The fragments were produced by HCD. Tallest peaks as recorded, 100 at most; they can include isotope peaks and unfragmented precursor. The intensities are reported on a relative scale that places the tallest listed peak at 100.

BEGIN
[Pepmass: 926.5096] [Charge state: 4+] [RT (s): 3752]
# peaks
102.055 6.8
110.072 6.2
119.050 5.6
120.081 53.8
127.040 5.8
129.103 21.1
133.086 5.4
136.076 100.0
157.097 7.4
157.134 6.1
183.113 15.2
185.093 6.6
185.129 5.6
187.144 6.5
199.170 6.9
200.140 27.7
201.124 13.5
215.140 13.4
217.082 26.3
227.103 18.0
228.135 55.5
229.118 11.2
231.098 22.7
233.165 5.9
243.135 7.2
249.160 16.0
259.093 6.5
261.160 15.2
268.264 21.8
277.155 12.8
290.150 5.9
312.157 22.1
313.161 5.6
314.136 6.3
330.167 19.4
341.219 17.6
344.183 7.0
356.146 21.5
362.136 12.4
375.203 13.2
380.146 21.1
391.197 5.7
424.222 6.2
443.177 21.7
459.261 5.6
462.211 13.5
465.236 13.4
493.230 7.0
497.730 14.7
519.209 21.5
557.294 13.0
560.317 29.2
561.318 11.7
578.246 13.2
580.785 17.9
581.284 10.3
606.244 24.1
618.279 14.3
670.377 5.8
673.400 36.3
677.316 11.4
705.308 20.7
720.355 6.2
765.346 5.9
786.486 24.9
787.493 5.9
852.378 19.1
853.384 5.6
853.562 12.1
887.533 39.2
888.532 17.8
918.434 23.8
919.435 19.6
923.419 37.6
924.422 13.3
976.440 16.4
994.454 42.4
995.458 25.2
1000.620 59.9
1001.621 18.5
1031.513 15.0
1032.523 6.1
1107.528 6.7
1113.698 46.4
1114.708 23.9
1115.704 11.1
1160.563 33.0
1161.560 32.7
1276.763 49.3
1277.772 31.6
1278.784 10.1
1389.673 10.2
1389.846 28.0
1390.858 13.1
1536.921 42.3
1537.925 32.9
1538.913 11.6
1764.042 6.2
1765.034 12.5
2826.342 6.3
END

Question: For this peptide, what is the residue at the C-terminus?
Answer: Glutamate, written E.

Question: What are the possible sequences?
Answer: {"SPEEYVFAALNLYTDIINIFLYILTIIGRAKE": "near certain, 98%"}

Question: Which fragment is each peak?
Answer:
ion	m/z
y5	560.317
y6	673.400
y7	786.486
y8	887.533
y9	1000.620
y10	1113.698
y11	1276.763
y12	1389.846
y13	1536.921
y15	1764.042
b2	185.093
b3	314.136
b4	443.177
b5	606.244
b6	705.308
b7	852.378
b8	923.419
b9	994.454
b10	1107.528
y3-NH3	330.167
b9-H2O	976.440
a2	157.097
a5	578.246
a6	677.316
int AL-CO	157.134
int AL	185.129
int LT-CO	187.144
int AK	200.140
int DI-CO	201.124
int LT	215.140
int TD	217.082
int PE	227.103
int LN	228.135
int DI	229.118
int EE-CO	231.098
int IF-CO	233.165
int LY-CO	249.160
int EE	259.093
int IF	261.160
int LY	277.155
int FAA	290.150
int LNL	341.219
int PEE	356.146
int YTD-H2O	362.136
int NIF	375.203
int YTD	380.146
int NLY	391.197
int FLY	424.222
int LYTD	493.230
int PEEY	519.209
int PEEYV	618.279
int PEEYVF	765.346
imm. E	102.055
imm. F	120.081
imm. Y	136.076
y5+i	561.318
y7+i	787.493
b7+i	853.384
y8+i	888.532
b8+i	924.422
b9+i	995.458
y9+i	1001.621
y10+i	1114.708
y10+2i	1115.704
y11+i	1277.772
y11+2i	1278.784
y12+i	1390.858
y13+i	1537.925
y15+i	1765.034

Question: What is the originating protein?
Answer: Protein lifeguard 1 (GRINA, Q7Z429), residues 340 to 371.